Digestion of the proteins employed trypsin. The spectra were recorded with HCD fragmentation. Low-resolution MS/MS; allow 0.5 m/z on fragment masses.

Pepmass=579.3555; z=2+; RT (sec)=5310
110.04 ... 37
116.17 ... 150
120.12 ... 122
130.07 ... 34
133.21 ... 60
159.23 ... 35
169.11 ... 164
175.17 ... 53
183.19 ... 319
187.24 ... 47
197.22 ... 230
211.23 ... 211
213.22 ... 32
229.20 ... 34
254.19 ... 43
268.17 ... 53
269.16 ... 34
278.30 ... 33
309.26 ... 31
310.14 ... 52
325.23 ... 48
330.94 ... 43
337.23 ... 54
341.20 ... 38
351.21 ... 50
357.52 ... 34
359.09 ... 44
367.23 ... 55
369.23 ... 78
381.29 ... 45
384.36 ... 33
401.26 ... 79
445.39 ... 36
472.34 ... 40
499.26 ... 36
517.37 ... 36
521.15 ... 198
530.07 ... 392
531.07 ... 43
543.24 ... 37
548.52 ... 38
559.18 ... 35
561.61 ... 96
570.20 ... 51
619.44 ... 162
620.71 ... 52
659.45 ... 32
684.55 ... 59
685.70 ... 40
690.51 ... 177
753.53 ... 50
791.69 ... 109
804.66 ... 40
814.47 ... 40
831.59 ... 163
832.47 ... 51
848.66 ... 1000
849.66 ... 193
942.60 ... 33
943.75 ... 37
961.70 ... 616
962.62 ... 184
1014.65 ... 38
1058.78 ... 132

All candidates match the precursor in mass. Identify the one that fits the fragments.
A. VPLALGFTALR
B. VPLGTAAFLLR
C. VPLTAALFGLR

Selected: B, VPLGTAAFLLR. Matched b and y ions per candidate: 9 for A, 13 for B and 7 for C.

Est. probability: 99%
What each peak is: 120.12 imm(F) | 169.11 a2 | 175.17 y1 | 197.22 b2 | 367.23 b4 | 384.36 y3-NH3 | 401.26 y3 | 521.15 y10-H2O(2+) or b6-H2O | 530.07 y10(2+) | 548.52 y4 | 619.44 y5 | 690.51 y6 | 791.69 y7 | 831.59 y8-NH3 | 832.47 y8-NH3+i | 848.66 y8 | 849.66 y8+i | 943.75 y9-H2O | 961.70 y9 | 962.62 y9+i | 1058.78 y10